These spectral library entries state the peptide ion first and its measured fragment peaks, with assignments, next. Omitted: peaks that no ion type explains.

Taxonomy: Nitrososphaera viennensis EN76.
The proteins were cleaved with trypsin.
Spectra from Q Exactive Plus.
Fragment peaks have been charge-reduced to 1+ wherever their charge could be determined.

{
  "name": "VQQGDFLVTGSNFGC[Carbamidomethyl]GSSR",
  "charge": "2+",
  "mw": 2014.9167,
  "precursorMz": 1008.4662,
  "mz_values": [175.119,211.108,228.134,257.123,301.114,528.241,623.253,675.312,887.453,971.399,1028.426,1129.472,1228.544,1341.625,1488.691,1660.740,1788.790],
  "intensity_values": [24,53,276,36,65,40,51,31,60,31,381,999,668,212,115,242,76],
  "ann": ["y1","b2-NH3","b2","QQ internal","QGD internal","b5","y6","b6","b8","y9","y10","y11","y12","y13","y14","y16","y17"]
}
Conf.: confident

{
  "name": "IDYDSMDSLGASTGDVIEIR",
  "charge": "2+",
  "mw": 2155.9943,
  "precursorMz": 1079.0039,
  "mz_values": [175.119,229.121,288.203,417.247,629.397,840.315,902.496,989.526,1117.576,1432.715],
  "intensity_values": [171,93,71,99,113,61,82,527,999,250],
  "ann": ["y1","b2","y2","y3","y5","b7","y8","y9","y11","y14"]
}
Conf.: confident

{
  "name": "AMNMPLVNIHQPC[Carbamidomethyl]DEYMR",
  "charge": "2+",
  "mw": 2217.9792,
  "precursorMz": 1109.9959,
  "mz_values": [175.089,175.119,203.085,211.144,246.090,310.214,317.128,420.173,424.254,448.169,469.221,528.188,537.341,545.222,598.265,658.307,713.286,757.376,871.423,970.376,1081.415,1098.430,1121.561,1235.495,1249.624,1348.577,1462.624,1561.682,1674.760,1771.825,2218.983],
  "intensity_values": [43,36,97,98,71,44,646,23,46,36,93,15,55,44,164,32,22,40,16,999,140,207,78,571,125,158,328,113,35,924,389],
  "ann": ["a2","y1","b2","PL internal","MN internal","PLV internal","b3","a4","PLVN internal","b4","y3","b5-NH3","PLVNI internal","b5","y4","b6","y5","b7","b8","y7","y8-NH3","y8","b10","y9","b11","y10","y11","y12","y13","y14","precursor"]
}
Conf.: confident

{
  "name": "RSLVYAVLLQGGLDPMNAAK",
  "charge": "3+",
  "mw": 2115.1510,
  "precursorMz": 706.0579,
  "mz_values": [147.113,171.113,186.087,199.180,201.123,213.085,218.150,227.175,242.150,289.187,343.141,403.232,414.179,451.777,456.293,485.219,619.356,631.323,690.394,746.353,761.470,789.462,859.433,874.553,902.545,916.450,973.478,987.638,1015.632,1084.504,1101.533,1214.625,1257.735],
  "intensity_values": [24,38,32,71,17,16,29,56,105,30,36,64,65,66,91,24,71,888,540,150,118,999,38,214,934,109,502,101,240,131,78,53,20],
  "ann": ["y1","AV internal","QG internal","LL-CO internal","y2-NH3","DP internal","y2","LL internal","LQ internal","y3","PMN internal","y4","PMNA internal","b8²⁺","b4","PMNAA internal","b5","y6","b6","y7","a7","b7","y8","a8","b8","y9","y10","a9","b9","y11-NH3","y11","y12","b12"]
}
Conf.: confident